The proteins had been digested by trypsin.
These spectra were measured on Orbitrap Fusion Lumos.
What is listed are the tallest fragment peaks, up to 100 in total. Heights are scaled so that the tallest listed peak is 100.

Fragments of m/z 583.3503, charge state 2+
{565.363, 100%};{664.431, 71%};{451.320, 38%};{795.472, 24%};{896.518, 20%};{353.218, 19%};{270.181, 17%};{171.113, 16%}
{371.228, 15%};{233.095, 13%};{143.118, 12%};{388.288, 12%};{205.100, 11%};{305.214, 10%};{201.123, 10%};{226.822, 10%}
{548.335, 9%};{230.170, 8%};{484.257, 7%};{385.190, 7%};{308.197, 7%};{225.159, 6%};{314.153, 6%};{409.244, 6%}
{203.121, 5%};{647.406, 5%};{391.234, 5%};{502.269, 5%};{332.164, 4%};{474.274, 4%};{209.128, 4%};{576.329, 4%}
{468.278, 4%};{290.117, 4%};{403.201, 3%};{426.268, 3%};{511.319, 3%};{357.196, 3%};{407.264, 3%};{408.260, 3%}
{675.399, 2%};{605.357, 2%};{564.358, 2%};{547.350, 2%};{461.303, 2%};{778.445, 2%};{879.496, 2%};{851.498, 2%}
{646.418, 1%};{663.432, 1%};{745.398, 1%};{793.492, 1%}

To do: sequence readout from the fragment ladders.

The precursor appears at m/z 583.3503 with charge 2+; its neutral mass is 1164.686 Da.

From the C-terminus, the y series, with water plus one proton (19.018) as its origin:
y1 451.320: +432.302 = K(+304.21)
y2 565.363: +114.043 = N
y3 664.431: +99.068 = V
y4 795.472: +131.041 = M
y5 896.518: +101.046 = T
Subtracting the last y ion from MH+: 269.18 = a gap, perhaps L/I + R

We read the b series from the N-terminus, starting from a proton (1.007):
b2 171.113: +170.106 = a gap, perhaps A + V, or G + L/I
b3 270.181: +99.068 = V
b4 371.228: +101.047 = T
b5 502.269: +131.041 = M
Going from the last b ion to the whole peptide (MH+ minus water): 645.41 = a stretch that the mass alone does not identify

Together the steps give [170.106]VTMVNK(tmtpro), with each open stretch written as its mass.

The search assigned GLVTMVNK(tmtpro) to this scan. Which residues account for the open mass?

Gap 170.106 -> GL (170.106)
Its calculated mass is 1164.686 Da, and the precursor gives 1164.686.

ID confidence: almost certain, 99%
Fragment assignments: y2 (565.36), y3 (664.43), y1 (451.32), y4 (795.47), y5 (896.52), b4-H2O (353.22), b3 (270.18), b2 (171.11), b4 (371.23), internal TM (233.10), a2 (143.12), internal TM-CO (205.10), intact tag (305.21), internal VT (201.12), y2-NH3 (548.34), b5-H2O (484.26), internal VTM-H2O (314.15), y3-NH3 (647.41), b5 (502.27), internal VTM (332.16), a5 (474.27), y2-H2O (547.35), y4-NH3 (778.45), y5-NH3 (879.50), y3-H2O (646.42)